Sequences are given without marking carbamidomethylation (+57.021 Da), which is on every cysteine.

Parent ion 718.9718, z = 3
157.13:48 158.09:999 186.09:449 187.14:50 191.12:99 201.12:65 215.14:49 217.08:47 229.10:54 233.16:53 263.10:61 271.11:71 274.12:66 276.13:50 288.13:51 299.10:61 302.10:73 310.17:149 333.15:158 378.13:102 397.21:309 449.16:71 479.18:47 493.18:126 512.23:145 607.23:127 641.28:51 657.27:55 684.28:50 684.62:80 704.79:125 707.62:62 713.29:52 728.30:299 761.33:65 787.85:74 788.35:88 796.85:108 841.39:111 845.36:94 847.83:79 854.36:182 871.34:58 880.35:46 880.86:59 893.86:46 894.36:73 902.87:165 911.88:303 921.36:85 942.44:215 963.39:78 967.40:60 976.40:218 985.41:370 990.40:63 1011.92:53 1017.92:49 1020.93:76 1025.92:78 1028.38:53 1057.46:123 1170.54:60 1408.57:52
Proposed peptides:
* NAFDDAIAELDTLSEDSYK, carrying a calcium ion in place of two protons (+37.947 Da) at an undetermined site [0.90]
Protein: Tyrosine 3-monooxygenase/tryptophan 5-monooxygenase activation protein, beta polypeptide like (LOC115567184, A0A671V5M6)
Protein positions: 198-216
Annotated peaks:
157.13 48 ?
158.09 999 a2
186.09 449 b2
187.14 50 internal TL-CO
191.12 99 ?
201.12 65 internal LS
215.14 49 internal TL
217.08 47 internal DT
229.10 54 ?
233.16 53 ?
263.10 61 internal FD
271.11 71 ?
274.12 66 ?
276.13 50 ?
288.13 51 ?
299.10 61 ?
302.10 73 internal DDA
310.17 149 y2
333.15 158 b3
378.13 102 internal FDD
397.21 309 y3
449.16 71 internal AFDD
479.18 47 ?
493.18 126 ?
512.23 145 y4
607.23 127 ?
641.28 51 y5
657.27 55 y17 3+
684.28 50 ?
684.62 80 ?
704.79 125 y12 2+
707.62 62 ?
713.29 52 parent-NH3 3+
728.30 299 y6
761.33 65 y13 2+
787.85 74 ?
788.35 88 ?
796.85 108 y14 2+
841.39 111 y7
845.36 94 y15-H2O 2+
847.83 79 ?
854.36 182 y15 2+
871.34 58 ?
880.35 46 ?
880.86 59 ?
893.86 46 ?
894.36 73 ?
902.87 165 y16-H2O 2+
911.88 303 y16 2+
921.36 85 ?
942.44 215 y8
963.39 78 ?
967.40 60 ?
976.40 218 y17-H2O 2+
985.41 370 y17 2+
990.40 63 ?
1011.92 53 y18-H2O 2+
1017.92 49 ?
1020.93 76 y18 2+
1025.92 78 ?
1028.38 53 ?
1057.46 123 y9
1170.54 60 y10
1408.57 52 y12

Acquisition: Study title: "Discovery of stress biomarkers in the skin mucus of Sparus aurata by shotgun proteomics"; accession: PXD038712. Sample organism: Sparus aurata. Conditions of this sample: material: skin mucus; treatment: hypoxia. The enzyme used for digestion was trypsin. Tandem mass spectra were obtained on Q Exactive.